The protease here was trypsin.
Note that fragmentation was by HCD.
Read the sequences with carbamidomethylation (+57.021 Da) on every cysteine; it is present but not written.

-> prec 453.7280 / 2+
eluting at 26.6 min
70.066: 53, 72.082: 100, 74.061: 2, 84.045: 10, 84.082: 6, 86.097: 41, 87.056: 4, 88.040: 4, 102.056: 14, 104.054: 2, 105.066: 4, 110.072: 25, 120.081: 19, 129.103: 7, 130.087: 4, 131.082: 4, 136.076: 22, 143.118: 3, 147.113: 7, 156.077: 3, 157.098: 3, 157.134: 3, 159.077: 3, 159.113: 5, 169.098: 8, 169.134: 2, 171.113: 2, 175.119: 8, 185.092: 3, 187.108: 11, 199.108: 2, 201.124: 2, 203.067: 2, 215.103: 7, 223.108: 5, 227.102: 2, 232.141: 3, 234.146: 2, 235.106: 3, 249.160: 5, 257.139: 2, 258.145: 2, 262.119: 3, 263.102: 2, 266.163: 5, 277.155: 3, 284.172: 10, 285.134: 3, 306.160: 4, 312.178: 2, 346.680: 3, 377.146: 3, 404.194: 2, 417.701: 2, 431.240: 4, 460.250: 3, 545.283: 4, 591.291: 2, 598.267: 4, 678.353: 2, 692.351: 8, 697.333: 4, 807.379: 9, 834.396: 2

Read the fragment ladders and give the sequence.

At charge 2+, a precursor m/z of 453.7280 gives a neutral mass of 905.441 Da.

In the y series, reading runs from the C-terminus and begins at water plus a proton (19.018):
y1 147.113: +128.095 = K
y2 284.172: +137.059 = H
y3 431.240: +147.068 = F
y4 545.283: +114.043 = N
y5 692.351: +147.068 = F
y6 807.379: +115.028 = D
Taking the last y ion from MH+ leaves 99.07 = V

Peptide match VDFNFHK; calc. mass 905.440 Da.

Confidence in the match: confident
Fragment ions: 72.082 [imm. V]; 84.082 [imm. K-NH3]; 87.056 [imm. N]; 88.040 [imm. D]; 110.072 [imm. H]; 120.081 [imm. F]; 129.103 [y1-H2O]; 130.087 [y1-NH3]; 147.113 [y1]; 187.108 [a2]; 215.103 [b2]; 235.106 [internal-DF-CO]; 257.139 [internal-FH-CO]; 262.119 [internal-FN]; 263.102 [internal-DF]; 266.163 [y2-H2O]; 284.172 [y2]; 285.134 [internal-FH]; 346.680 [y5++]; 377.146 [internal-DFN]; 404.194 [y6++]; 431.240 [y3]; 545.283 [y4]; 692.351 [y5]; 807.379 [y6]